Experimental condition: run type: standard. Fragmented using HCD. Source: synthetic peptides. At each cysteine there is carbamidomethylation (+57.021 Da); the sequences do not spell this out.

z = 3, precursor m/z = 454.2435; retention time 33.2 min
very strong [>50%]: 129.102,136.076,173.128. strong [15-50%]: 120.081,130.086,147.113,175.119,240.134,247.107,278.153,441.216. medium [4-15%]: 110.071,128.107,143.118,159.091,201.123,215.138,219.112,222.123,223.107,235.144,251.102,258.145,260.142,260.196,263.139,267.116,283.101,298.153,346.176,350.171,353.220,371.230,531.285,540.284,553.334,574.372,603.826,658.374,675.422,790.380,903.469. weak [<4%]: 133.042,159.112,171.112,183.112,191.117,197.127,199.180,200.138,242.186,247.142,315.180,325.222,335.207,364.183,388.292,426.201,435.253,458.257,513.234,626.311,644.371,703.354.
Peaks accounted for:
  147.11 y1
  278.15 y2
  441.22 y3
  540.28 y4
  703.35 y5
  790.38 y6
  903.47 y7
  201.12 b2
  458.26 b4
  658.37 b6
  129.10 y1-H2O
  130.09 y1-NH3
  260.14 y2-H2O
  183.11 b2-H2O
  553.33 b5-H2O
  173.13 a2
  223.11 int SY-CO
  235.14 int YV-CO
  240.13 int EK-H2O
  242.19 int KI
  251.10 int SY
  258.15 int EK
  263.14 int YV
  346.18 int ISY-H2O
  350.17 int SYV
  353.22 int LEK-H2O
  364.18 int ISY
  371.23 int LEK
  426.20 int YVY
  513.23 int SYVY
  136.08 imm(Y)
Top hit: SLEKISYVYMK, probability 0.99
Mods: none
Chemical formula: C63H101N13O18S
Calculated monoisotopic mass: 1359.7108 Da
Share of listed intensity explained: 73%
Measured neutral mass: 1359.709 Da